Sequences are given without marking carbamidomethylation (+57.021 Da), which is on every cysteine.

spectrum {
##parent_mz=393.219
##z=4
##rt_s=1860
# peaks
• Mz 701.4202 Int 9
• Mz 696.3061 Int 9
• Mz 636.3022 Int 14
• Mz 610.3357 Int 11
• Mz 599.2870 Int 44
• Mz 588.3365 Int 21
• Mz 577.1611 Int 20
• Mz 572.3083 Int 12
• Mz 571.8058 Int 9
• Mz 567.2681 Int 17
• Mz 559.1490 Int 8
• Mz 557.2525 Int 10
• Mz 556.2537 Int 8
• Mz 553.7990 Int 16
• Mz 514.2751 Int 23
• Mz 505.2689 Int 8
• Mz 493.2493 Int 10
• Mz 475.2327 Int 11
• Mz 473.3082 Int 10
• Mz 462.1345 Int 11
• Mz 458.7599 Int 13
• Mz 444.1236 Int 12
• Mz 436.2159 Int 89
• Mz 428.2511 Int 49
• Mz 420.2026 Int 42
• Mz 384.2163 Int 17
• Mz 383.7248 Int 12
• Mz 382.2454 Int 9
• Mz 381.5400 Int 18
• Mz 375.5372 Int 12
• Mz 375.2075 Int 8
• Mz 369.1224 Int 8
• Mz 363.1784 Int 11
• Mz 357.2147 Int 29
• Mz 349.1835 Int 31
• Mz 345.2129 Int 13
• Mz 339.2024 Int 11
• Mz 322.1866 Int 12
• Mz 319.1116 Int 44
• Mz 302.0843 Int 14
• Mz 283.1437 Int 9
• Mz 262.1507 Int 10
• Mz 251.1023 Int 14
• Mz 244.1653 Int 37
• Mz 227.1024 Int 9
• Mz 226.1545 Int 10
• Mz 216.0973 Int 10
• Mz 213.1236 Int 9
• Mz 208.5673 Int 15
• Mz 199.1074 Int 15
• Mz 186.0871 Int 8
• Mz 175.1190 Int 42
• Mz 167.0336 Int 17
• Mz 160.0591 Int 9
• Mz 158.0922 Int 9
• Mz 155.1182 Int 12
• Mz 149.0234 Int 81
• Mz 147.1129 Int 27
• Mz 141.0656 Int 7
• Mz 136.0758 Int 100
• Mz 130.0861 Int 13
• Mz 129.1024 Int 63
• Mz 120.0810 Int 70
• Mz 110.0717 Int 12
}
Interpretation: KVEAPETNIDKTPK
Confidence: 99%
Modified residues: none; Monoisotopic mass: 1568.8410 Da; Explained intensity: 27%; From protein: Zinc finger CCCH domain-containing protein 11A (ZC3H11A, O75152); Organism: Homo sapiens; Residues the ladder does not order: K1-E3, P5-E6, T7-N8
Peak annotations: 129.1024 y(1)-H2O; 130.0861 y(1)-NH3; 147.1129 y(1); 226.1545 y(2)-H2O; 244.1653 y(2); 339.2024 b(3)-H2O; 345.2129 y(3); 357.2147 b(3); 381.5400 y(10)(3+); 428.2511 b(4); 458.7599 y(8)(2+); 473.3082 y(4); 514.2751 y(9)-H2O(2+); 571.8058 y(10)(2+); 572.3083 y(10)(2+)+i; 588.3365 y(5); 701.4202 y(6)

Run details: Biological source: Homo sapiens. Conditions of this sample: strain: HEK293T; material: cells. Protein digestion was performed with trypsin. Peptide fragmentation: HCD.